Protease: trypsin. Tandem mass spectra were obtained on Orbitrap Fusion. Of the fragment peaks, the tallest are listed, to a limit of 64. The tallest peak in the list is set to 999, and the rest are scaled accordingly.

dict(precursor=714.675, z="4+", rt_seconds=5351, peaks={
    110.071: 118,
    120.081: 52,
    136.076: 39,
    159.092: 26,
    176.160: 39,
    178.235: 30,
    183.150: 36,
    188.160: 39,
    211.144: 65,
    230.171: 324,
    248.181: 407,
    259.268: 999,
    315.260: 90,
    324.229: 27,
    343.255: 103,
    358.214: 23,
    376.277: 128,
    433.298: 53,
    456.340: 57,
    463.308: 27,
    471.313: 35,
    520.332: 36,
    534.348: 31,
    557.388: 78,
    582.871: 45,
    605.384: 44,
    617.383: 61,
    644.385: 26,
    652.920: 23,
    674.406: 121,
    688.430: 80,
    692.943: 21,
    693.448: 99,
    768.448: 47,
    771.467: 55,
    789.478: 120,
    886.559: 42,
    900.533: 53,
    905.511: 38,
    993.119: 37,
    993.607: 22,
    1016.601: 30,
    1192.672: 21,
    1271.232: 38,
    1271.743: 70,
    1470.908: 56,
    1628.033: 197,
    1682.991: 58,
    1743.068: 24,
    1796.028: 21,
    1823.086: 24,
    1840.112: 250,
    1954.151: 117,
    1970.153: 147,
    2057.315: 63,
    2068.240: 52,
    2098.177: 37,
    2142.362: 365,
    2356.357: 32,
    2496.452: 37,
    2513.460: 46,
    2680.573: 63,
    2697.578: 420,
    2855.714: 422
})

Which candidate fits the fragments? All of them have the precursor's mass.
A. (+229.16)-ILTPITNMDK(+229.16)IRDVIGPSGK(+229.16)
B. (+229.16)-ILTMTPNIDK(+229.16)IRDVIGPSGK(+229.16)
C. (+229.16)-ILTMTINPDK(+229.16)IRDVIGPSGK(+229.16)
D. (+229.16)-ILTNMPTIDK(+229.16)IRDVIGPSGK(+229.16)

C, sequence (+229.16)-ILTMTINPDK(+229.16)IRDVIGPSGK(+229.16). Count the b and y ions that match: 13 for A, 15 for B, 18 for C and 13 for D.

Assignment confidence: 0.90
Peak labels:
230.17: whole tag
315.26: a1
343.26: b1
376.28: y1
433.30: y2
456.34: b2
520.33: y3
557.39: b3
617.38: y4
674.41: y5
688.43: b4
771.47: b5-H2O
789.48: b5
886.56: y7
1016.60: b7
1628.03: y11
1743.07: y12
1823.09: y13-NH3
1840.11: y13
1954.15: y14
1970.15: b13
2496.45: y19-NH3
2513.46: y19
2855.71: prec